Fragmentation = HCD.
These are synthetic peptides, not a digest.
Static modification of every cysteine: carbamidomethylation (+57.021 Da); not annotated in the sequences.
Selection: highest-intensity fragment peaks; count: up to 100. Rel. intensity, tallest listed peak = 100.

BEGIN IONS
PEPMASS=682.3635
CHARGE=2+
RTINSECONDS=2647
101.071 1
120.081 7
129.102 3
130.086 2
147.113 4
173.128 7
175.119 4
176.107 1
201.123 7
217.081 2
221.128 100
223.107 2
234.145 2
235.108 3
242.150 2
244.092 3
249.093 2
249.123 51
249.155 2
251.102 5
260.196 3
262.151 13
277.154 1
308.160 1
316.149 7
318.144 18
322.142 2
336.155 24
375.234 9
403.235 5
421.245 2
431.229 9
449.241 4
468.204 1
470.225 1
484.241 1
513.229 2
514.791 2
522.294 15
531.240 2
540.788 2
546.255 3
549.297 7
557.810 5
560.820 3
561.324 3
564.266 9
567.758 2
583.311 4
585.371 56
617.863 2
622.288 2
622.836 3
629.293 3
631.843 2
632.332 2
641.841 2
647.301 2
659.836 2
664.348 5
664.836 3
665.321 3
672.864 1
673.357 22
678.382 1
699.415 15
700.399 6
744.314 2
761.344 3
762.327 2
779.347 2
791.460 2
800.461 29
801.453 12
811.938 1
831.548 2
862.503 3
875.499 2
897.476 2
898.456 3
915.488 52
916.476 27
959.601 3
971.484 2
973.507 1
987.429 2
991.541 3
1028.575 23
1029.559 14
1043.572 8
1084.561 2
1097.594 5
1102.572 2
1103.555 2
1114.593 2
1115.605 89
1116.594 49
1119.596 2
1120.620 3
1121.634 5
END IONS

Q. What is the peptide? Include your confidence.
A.
1. TFSLDTNPILSR 0.99

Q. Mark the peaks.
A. 175.119 (y1), 262.151 (y2), 375.234 (y3), 585.371 (y5), 699.415 (y6), 800.461 (y7), 915.488 (y8), 1028.575 (y9), 514.791 (y9^2+), 1115.605 (y10), 631.843 (y11^2+), 249.123 (b2), 336.155 (b3), 449.241 (b4), 564.266 (b5), 1102.572 (b10), 897.476 (y8-H2O), 898.456 (y8-NH3), 1097.594 (y10-H2O), 549.297 (y10-H2O^2+), 622.836 (y11-H2O^2+), 318.144 (b3-H2O), 431.229 (b4-H2O), 546.255 (b5-H2O), 647.301 (b6-H2O), 761.344 (b7-H2O), 762.327 (b7-NH3), 971.484 (b9-H2O), 1084.561 (b10-H2O), 221.128 (a2), 308.160 (a3), 421.245 (a4), 673.357 (precursor-H2O^2+), 173.128 (int SL-CO), 201.123 (int SL), 217.081 (int DT), 235.108 (int FS), 316.149 (int SLD), 120.081 (immonium F)

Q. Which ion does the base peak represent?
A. The peak at m/z 221.128 comes from a2, that is, the first 2 residues (TF), charge 1+, minus CO.